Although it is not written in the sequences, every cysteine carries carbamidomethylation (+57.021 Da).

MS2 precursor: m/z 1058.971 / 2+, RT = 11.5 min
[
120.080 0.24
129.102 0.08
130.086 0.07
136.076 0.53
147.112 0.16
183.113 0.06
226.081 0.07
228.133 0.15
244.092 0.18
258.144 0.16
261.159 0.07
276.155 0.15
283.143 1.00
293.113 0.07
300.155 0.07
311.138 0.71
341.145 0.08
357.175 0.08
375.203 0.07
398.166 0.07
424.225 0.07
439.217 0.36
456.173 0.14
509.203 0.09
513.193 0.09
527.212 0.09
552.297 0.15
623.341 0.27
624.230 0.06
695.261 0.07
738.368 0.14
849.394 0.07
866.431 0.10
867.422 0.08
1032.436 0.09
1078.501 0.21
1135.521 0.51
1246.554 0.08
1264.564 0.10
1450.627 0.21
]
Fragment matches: {"y_1": 147.112, "y_2": 276.155, "y_3": 439.217, "y_4": 552.297, "y_5": 623.341, "y_6": 738.368, "y_7": 866.431, "y_9": 1078.501, "y_10": 1135.521, "y_11": 1264.564, "y_13": 1450.627, "b_2": 311.138, "b_3": 424.225, "y_1-H2O": 129.102, "y_1-NH3": 130.086, "y_2-H2O": 258.144, "y_7-NH3": 849.394, "y_11-H2O": 1246.554, "a_2": 283.143, "int(NE-H2O)": 226.081, "int(LN)": 228.133, "int(NE)": 244.092, "int(FL)": 261.159, "int(YE)": 293.113, "int(DAL)": 300.155, "int(PDQ)": 341.145, "int(LNE)": 357.175, "int(FLN)": 375.203, "int(GPDQ)": 398.166, "int(PDQD)": 456.173, "int(PDQDA)": 527.212, "imm F": 120.080, "imm Y": 136.076}
Leading candidate: YFLNEGEEGPDQDALYEK (prob. 99%)
Theoretical neutral mass: 2115.9273 Da
Intensity explained: 92%
Bonds covered: 13 of 17
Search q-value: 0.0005
Observed mass: 2115.927 Da

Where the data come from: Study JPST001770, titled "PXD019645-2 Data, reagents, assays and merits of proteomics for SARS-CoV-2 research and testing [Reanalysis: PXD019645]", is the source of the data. The digest was prepared with trypsin. Note that the instrument was Orbitrap Fusion Lumos.